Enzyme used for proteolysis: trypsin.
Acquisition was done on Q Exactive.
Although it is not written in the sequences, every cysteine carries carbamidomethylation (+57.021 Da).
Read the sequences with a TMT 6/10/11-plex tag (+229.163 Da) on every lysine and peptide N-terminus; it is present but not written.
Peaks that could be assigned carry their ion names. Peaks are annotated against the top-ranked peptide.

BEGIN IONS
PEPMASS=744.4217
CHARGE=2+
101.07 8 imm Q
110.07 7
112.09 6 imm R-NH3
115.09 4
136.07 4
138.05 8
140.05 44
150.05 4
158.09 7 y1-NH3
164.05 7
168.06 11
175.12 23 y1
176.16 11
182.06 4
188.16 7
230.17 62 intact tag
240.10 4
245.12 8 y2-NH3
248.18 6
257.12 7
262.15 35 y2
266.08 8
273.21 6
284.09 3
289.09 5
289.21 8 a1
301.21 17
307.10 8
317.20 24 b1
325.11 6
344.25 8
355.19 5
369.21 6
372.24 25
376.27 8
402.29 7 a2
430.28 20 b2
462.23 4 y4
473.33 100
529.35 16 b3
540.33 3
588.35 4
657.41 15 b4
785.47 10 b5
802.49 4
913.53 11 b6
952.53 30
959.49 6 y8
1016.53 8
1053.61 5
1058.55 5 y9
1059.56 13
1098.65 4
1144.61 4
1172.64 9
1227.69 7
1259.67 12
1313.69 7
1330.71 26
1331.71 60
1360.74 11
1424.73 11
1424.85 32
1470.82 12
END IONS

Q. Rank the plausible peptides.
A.
* SIVQQQIAESR (99%)

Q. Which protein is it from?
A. Acyl-CoA dehydrogenase family member 11 (NEMVEDRAFT_v1g164768, A7S026), residues 610 to 620 (shared; other genes: 1).

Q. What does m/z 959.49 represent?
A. m/z 959.49 is identified as y8, representing the last 8 residues (QQQIAESR), charge 1+.